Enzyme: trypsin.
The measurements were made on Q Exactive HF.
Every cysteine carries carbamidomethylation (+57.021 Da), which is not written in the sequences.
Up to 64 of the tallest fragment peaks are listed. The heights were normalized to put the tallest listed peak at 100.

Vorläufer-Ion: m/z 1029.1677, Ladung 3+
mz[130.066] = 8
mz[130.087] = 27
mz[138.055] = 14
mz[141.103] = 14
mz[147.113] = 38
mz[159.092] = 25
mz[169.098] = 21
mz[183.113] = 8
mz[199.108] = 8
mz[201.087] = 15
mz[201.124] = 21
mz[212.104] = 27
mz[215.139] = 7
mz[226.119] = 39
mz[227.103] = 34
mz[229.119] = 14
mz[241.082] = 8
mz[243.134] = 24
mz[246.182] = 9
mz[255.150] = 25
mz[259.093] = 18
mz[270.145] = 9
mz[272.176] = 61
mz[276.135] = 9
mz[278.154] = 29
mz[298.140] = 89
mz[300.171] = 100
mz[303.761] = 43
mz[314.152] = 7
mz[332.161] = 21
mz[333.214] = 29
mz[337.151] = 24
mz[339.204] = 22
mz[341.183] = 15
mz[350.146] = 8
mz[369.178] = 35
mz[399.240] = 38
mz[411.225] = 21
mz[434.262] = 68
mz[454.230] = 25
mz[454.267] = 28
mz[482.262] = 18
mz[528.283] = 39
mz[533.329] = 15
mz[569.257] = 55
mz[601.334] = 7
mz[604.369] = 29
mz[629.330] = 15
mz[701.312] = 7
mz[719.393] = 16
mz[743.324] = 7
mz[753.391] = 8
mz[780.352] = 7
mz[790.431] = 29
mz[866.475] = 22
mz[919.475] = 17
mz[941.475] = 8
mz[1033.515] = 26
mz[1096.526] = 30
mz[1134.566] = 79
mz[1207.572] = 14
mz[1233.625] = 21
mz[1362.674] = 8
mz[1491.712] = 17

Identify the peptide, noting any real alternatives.
WLVEPQIDDPNSSLEEVTNEADAVTSVK
Probability correct: 99%

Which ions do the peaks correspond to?
147.11  y1
246.18  y2
333.21  y3
434.26  y4
533.33  y5
604.37  y6
719.39  y7
790.43  y8
919.48  y9
1033.52  y10
1134.57  y11
1233.63  y12
1362.67  y13
1491.71  y14
300.17  b2
399.24  b3
528.28  b4
753.39  b6
866.48  b7
1096.53  b9
130.09  y1-NH3
272.18  a2
183.11  int. SL-H2O
199.11  int. EP-CO
201.09  int. EA
201.12  int. SL
212.10  int. PN
215.14  int. LE-CO
226.12  int. PQ
227.10  int. EP
229.12  int. VE
241.08  int. EE-H2O
243.13  int. LE
259.09  int. EE
339.20  int. PQI
454.23  int. VEPQ
569.26  int. PQIDD
159.09  Imm-W
Likely co-fragmented peptide: APEALFQPSFLGM(+15.99)ESSGIHETTFNSIMK/3 at m/z 1029.16, with b2 169.10, y2 278.15, b3 298.14, b4 369.18, b5 482.26, b6 629.33, b9 941.48, y10 1207.57